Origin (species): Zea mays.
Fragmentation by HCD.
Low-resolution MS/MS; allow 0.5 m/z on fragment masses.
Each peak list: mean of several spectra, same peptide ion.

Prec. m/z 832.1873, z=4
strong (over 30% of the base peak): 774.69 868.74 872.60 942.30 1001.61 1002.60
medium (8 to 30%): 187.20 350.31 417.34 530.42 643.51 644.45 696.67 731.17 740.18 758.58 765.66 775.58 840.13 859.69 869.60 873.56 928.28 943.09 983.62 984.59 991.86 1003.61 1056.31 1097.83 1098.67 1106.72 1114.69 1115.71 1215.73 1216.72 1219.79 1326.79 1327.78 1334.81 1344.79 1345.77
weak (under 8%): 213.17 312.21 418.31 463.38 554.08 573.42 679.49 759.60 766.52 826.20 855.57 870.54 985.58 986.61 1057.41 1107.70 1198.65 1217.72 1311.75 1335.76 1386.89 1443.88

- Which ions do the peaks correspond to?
  417.34 y3
530.42 y4
643.51 y5
758.58 y6
872.60 y7
1001.61 y8
1114.69 y9
1215.73 y10
1344.79 y11
1443.88 y12
350.31 b3
463.38 b4
679.49 b6
1106.72 b10
554.08 b10++
1219.79 b11
1334.81 b12
696.67 b13++
740.18 b14++
840.13 b16++
868.74 b17++
942.30 b18++
991.86 b19++
1056.31 b20++
855.57 y7-NH3
983.62 y8-H2O
984.59 y8-NH3
1198.65 y10-NH3
1326.79 y11-H2O
774.69 b15-H2O++
859.69 b17-H2O++
1097.83 b21-H2O++
418.31 y3 13C
644.45 y5 13C
759.60 y6 13C
873.56 y7 13C
985.58 y8-NH3 13C
1002.60 y8 13C
1107.70 b10 13C
1115.71 y9 13C
1216.72 y10 13C
1335.76 b12 13C
1345.77 y11 13C

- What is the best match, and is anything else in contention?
  #1 VHILTDGRDVLDGSSIGFVETLENDLLELR [98%]

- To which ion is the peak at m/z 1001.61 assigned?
  m/z 1001.61 is assigned as y8, that is, the last 8 residues (ENDLLELR), charge 1+.

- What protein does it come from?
  2,3-bisphosphoglycerate-independent phosphoglycerate mutase (P30792), residues 163 to 192.

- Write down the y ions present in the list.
  y3, y4, y5, y6, y7, y8, y9, y10, y11 and y12.